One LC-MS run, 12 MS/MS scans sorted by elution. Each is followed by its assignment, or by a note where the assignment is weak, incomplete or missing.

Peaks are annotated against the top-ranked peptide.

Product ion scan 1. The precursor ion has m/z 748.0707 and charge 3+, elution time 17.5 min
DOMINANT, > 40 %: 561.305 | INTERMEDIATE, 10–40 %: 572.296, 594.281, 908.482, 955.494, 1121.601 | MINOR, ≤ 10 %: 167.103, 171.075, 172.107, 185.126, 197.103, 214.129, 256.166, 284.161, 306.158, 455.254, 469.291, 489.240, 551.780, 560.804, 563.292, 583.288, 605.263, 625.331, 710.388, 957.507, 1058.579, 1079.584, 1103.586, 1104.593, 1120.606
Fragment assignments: none made
Top hit: no confident match

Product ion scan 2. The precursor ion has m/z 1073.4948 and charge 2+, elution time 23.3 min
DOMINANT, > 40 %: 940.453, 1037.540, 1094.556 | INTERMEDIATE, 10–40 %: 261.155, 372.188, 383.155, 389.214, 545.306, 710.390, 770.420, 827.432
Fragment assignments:
261.155: y3
372.188: y4-17
383.155: internal-P(ox)GPD
389.214: y4
545.306: y6
770.420: y8
827.432: y9
1037.540: y11
1094.556: y12
Top hit: GAP(ox)GPDGNNGAQGPP(ox)GPQGVQGGK, 0.35

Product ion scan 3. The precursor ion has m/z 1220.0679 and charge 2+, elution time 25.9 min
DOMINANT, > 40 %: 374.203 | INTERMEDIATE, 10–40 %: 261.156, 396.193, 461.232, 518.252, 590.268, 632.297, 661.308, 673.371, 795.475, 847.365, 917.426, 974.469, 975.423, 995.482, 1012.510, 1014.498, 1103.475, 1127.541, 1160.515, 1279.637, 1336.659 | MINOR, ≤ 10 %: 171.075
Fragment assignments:
171.075: internal-P(ox)G
261.156: y3
374.203: y4
461.232: y5
518.252: y6
590.268: internal-P(ox)GPQGH
632.297: y7
847.365: b9
975.423: b11
995.482: y11-17
1012.510: y11
1103.475: b12
1160.515: b13
1279.637: y14
1336.659: y15
Top hit: GEP(ox)GPQGHAGAQGPP(ox)GPP(ox)GINGSP(ox)GGK, 0.30

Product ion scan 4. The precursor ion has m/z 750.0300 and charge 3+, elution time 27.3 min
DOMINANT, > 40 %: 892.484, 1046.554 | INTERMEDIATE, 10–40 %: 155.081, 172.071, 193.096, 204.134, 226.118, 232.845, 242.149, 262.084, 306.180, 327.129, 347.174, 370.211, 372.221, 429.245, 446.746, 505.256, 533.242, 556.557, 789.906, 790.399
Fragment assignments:
155.081: internal-PG
172.071: internal-NG
204.134: y2
226.118: internal-PGA
372.221: y4
429.245: y5
446.746: y10^2+
533.242: internal-P(ox)GAPGH
789.906: y18^2+
892.484: y10
1046.554: y12
Top hit: GENGSPGAP(ox)GAPGHPGPP(ox)GPVGPAGK, 0.15; GENGSPGAPGAP(ox)GHPGPP(ox)GPVGPAGK, 0.15
The peaks do not settle the modification site.

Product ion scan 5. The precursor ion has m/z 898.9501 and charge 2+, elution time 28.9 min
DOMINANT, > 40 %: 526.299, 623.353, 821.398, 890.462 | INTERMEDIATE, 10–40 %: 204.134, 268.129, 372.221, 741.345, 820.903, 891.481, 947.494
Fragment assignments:
204.134: y2
268.129: internal-GPP(ox)
372.221: y4
526.299: y6
623.353: y7
820.903: y19^2+
890.462: y10
947.494: y11
Top hit: VGPP(ox)GPSGNAGPP(ox)GPPGPAGK, 0.30

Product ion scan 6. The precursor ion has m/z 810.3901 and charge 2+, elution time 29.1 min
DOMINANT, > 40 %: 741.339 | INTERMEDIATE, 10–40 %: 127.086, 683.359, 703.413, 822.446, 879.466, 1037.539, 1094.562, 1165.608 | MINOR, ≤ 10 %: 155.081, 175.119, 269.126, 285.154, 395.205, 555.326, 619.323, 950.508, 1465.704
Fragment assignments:
127.086: a2
155.081: b2
175.119: y1
269.126: b3
555.326: y5
822.446: y8
879.466: y9
950.508: y10
1037.539: y11
1094.562: y12
1165.608: y13
1465.704: y16
Top hit: GPNGEAGSAGPP(ox)GPP(ox)GLR, 0.65

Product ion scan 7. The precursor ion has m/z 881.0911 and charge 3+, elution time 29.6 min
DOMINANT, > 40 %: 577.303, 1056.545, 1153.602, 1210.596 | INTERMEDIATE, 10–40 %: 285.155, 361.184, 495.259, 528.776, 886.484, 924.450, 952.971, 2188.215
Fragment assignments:
285.155: internal-QGV
361.184: y3
495.259: internal-PP(ox)GVAG
528.776: y10^2+
577.303: y11^2+
886.484: y8
1056.545: y10
1153.602: y11
Top hit: GEGGPP(ox)GVAGPP(ox)GGSGPAGPP(ox)GP(ox)QGVKGER, 0.25

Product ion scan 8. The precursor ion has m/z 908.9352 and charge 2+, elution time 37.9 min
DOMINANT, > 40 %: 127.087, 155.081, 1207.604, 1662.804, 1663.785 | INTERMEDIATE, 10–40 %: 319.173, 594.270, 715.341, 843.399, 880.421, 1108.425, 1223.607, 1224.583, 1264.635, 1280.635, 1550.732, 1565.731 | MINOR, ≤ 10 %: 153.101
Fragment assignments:
127.087: a2
155.081: b2
319.173: y3
594.270: b7
715.341: y7
843.399: y9
880.421: y19^2+
1223.607: y13
1280.635: y14
1565.731: y17
1662.804: y18
Top hit: GPPGPMGPP(ox)GLAGPP(ox)GESGR, 0.35

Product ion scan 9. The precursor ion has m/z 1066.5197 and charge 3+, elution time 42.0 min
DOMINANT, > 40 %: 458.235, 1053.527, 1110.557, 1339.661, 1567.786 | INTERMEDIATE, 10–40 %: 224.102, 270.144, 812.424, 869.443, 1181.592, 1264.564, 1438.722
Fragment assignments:
224.102: b3-18
270.144: internal-P(ox)GV
458.235: y4
812.424: y8
869.443: y9
1053.527: y11
1110.557: y12
1181.592: y13
1339.661: y15
1438.722: y16
Top hit: GPSGPP(ox)GPDGNKGEP(ox)GVVGAVGTAGPSGPSGLPGER, 0.30

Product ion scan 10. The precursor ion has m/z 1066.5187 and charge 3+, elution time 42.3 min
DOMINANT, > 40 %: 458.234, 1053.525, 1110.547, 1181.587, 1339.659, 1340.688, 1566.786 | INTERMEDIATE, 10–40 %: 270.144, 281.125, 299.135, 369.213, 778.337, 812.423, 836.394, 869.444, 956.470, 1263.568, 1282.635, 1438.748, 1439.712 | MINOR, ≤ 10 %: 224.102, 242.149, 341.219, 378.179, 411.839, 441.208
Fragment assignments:
224.102: b3-18
270.144: internal-P(ox)GV
281.125: b4-18
299.135: b4
369.213: internal-P(ox)GVV
378.179: b5-18
441.208: y4-17
458.234: y4
778.337: b9
812.423: y8
836.394: b19-17^2+
869.444: y9
956.470: y10
1053.525: y11
1110.547: y12
1181.587: y13
1263.568: b14
1282.635: y14
1339.659: y15
1438.748: y16
1566.786: y18
Top hit: GPSGPP(ox)GPDGNKGEP(ox)GVVGAVGTAGPSGPSGLPGER, 0.35

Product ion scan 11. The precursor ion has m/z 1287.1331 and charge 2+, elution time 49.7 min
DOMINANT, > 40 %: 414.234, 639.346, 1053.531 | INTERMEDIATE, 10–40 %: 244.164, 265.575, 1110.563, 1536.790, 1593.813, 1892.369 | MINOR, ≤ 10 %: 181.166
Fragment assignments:
244.164: y2
414.234: y4
639.346: y7
1053.531: y11
1110.563: y12
Top hit: GSDGSVGPVGPAGPIGSAGPP(ox)GFPGAP(ox)GPK, 0.35

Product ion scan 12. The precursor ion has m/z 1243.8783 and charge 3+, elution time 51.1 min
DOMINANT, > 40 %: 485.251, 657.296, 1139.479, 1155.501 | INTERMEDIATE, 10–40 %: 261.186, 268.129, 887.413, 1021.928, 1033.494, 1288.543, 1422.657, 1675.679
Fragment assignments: none made
Top hit: unknown

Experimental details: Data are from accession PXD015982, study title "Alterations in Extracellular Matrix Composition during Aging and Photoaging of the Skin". Source species: Homo sapiens. Recorded for this sample: material: skin, hip; extract: cellular fraction (NaCl/CHAPS). Enzyme used for proteolysis: trypsin. Instrument used: LTQ Orbitrap Velos.